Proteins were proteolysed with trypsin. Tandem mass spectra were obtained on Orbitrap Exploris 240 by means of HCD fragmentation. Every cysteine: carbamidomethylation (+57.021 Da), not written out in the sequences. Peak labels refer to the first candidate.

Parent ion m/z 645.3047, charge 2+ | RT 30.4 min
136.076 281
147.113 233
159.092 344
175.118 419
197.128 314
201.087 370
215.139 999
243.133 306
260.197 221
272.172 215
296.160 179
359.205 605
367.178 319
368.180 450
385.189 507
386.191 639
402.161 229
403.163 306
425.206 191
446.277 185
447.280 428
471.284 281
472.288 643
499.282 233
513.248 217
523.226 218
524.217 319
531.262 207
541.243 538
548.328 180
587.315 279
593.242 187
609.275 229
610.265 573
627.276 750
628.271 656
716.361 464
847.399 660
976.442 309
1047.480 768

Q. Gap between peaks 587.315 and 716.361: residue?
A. The two peaks differ by 129.046; this matches glutamate (E), residue mass 129.043.

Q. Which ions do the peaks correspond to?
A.
175.118 y1 +R
359.205 y3 +PS
472.288 y4 +I
587.315 y5 +D
716.361 y6 +E
847.399 y7 +M
976.442 y8 +E
1047.480 y9 +A
243.133 b2 +EI
296.160 b3-18
425.206 b4-18
215.139 a2

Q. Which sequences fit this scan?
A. EIAEMEDIPSR
Assignment confidence: 0.99

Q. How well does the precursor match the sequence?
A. Against the calculated m/z of 645.3057, the error is -1.6 ppm.